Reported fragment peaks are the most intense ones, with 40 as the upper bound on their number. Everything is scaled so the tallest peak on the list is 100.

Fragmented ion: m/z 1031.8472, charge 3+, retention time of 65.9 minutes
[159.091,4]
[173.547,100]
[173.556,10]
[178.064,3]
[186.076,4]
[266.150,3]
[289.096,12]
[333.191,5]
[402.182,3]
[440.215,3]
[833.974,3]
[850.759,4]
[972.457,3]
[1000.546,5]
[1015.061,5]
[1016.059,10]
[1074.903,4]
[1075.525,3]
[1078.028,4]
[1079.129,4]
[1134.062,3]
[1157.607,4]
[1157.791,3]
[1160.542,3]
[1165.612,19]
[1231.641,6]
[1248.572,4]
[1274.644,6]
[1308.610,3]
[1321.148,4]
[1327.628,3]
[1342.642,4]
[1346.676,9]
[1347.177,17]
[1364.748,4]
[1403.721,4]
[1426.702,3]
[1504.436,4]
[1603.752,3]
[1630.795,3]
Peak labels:
- 333.191: y(3)
- 1016.059: y(17)(2+)
- 1165.612: y(20)(2+)
- 1274.644: y(22)(2+)
- 1346.676: y(24)(2+)
- 289.096: b(2)
- 402.182: b(3)
- 440.215: int. DPVQ
- 159.091: immonium W
- 1347.177: y(24)(2+)+i
Suggested sequence: C[+57.0215]QIGSSMPSDPVQLQIHNDWLLLQASR [60%]
Observed mass: 3092.520 Da

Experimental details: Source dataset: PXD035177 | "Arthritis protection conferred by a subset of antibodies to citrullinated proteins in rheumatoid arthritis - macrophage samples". The sample is from Mus musculus. The study tests whether monoclonal anti-citrullinated protein antibodies from rheumatoid arthritis patients are pathogenic or protective in mouse arthritis models. For this dataset, proteins from LPS-stimulated mouse macrophages were immunoprecipitated with biotinylated monoclonal antibodies (E4, the L2 antibody and the E4 mutant) to compare which proteins each antibody binds. Sample details: material: macrophage protein extract; treatment: LPS stimulation overnight; dose: 500 ng/ml LPS; extract: immunoprecipitation with biotinylated monoclonal antibody. Proteolysis was carried out with trypsin. Spectra from Orbitrap Fusion Lumos, fragmentation method HCD.